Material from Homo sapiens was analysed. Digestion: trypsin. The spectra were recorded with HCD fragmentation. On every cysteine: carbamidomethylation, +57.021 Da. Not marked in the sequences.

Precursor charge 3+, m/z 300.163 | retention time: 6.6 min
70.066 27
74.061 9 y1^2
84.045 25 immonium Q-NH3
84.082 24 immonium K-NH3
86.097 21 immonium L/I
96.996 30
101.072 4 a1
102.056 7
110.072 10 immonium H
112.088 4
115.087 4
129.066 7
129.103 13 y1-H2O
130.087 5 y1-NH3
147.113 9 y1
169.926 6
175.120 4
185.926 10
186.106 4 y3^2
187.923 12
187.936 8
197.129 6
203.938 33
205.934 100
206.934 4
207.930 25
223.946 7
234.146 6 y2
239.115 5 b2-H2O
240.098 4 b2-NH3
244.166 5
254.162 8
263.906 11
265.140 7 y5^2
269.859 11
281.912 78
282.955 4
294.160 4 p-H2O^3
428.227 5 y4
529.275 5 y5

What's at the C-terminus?
Lysine (K)

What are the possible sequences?
1. QQLTGHSK - 99%

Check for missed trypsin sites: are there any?
Missed sites: 0.

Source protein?
Talin-1 (TLN1, Q9Y490), residues 2267 to 2274.